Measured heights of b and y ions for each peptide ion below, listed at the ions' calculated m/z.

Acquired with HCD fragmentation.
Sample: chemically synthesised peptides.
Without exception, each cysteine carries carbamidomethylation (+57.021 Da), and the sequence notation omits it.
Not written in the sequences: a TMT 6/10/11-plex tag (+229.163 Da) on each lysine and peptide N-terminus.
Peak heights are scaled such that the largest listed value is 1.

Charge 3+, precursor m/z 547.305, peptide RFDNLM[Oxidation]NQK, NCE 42
(193.639; 0.05) (b1^2)
(324.687; 1.00) (b3^2)
(376.276; 0.74) (y1)
(381.708; 0.35) (b4^2)
(386.271; 0.08) (b1)
(438.250; 0.16) (b5^2)
(504.334; 0.24) (y2)
(511.768; 0.05) (b6^2)
(533.340; 0.05) (b2)
(618.377; 0.29) (y3)
(648.367; 0.16) (b3)
(762.410; 0.15) (b4)
(875.494; 0.07) (b5)
(1022.529; 0.05) (b6)

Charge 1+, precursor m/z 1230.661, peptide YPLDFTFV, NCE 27
(393.234; 0.68) (b1)
(490.286; 0.04) (b2)
(603.370; 0.19) (b3)
(718.397; 1.00) (b4)
(838.435; 0.45) (y7)
(865.466; 0.29) (b5)
(966.513; 0.33) (b6)
(1113.582; 0.26) (b7)

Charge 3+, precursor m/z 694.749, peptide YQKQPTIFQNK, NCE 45
(376.276; 0.70) (y1)
(393.234; 0.66) (b1)
(439.779; 0.35) (b3^2)
(490.319; 1.00) (y2)
(503.808; 0.77) (b4^2)
(521.292; 0.54) (b2)
(552.334; 0.12) (b5^2)
(602.848; 0.40) (y8^2)
(618.377; 0.33) (y3)
(659.400; 0.11) (b7^2)
(732.934; 0.03) (b8^2)
(765.446; 0.42) (y4)
(878.550; 0.23) (b3)
(1006.609; 0.13) (b4)
(1076.630; 0.15) (y7)

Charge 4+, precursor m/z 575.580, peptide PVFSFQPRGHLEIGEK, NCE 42
(327.223; 0.01) (b1)
(376.276; 0.52) (y1)
(426.291; 0.26) (b2)
(459.279; 0.01) (y6^2)
(461.589; 0.04) (b10^3)
(505.318; 0.18) (y2)
(527.808; 0.01) (y7^2)
(542.298; 0.01) (b12^3)
(562.340; 0.96) (y3)
(573.360; 0.21) (b3)
(594.840; 0.08) (b8^2)
(623.351; 0.13) (b9^2)
(660.392; 0.21) (b4)
(675.424; 0.29) (y4)
(682.896; 0.05) (y10^2)
(691.880; 1.00) (b10^2)
(748.422; 0.08) (b11^2)
(804.466; 0.06) (y5)
(807.460; 0.08) (b5)
(812.943; 0.11) (b12^2)
(820.460; 0.01) (y12^2)
(863.976; 0.02) (y13^2)
(935.519; 0.08) (b6)
(937.510; 0.02) (y14^2)

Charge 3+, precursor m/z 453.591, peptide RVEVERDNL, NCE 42
(132.102; 0.24) (y1)
(193.639; 0.53) (b1^2)
(307.695; 1.00) (b3^2)
(357.229; 0.26) (b4^2)
(386.271; 0.10) (b1)
(421.750; 0.71) (b5^2)
(499.801; 0.13) (b6^2)
(517.273; 0.17) (y4)
(557.314; 0.28) (b7^2)
(646.315; 0.26) (y5)
(745.384; 0.35) (y6)
(842.493; 0.11) (b5)
(874.427; 0.18) (y7)

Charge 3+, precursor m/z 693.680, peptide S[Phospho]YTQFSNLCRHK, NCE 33
(257.171; 0.14) (y2^2)
(335.222; 0.13) (y3^2)
(376.276; 1.00) (y1)
(397.169; 0.56) (b1)
(415.237; 0.13) (y4^2)
(471.779; 0.14) (y5^2)
(513.335; 0.64) (y2)
(528.800; 0.15) (y6^2)
(560.232; 0.04) (b2)
(572.316; 0.21) (y7^2)
(645.851; 0.38) (y8^2)
(709.880; 0.41) (y9^2)
(760.404; 0.50) (y10^2)
(783.852; 0.13) (b10^2)
(841.935; 0.70) (y11^2)
(852.382; 0.13) (b11^2)

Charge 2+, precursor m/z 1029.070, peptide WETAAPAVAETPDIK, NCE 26
(376.276; 0.17) (y1)
(489.360; 0.50) (y2)
(545.292; 0.17) (b2)
(701.440; 0.33) (y4)
(717.377; 0.33) (b4)
(788.414; 1.00) (b5)
(802.487; 0.17) (y5)
(1002.567; 0.17) (y7)
(1055.572; 0.17) (b8)
(1269.725; 0.50) (y10)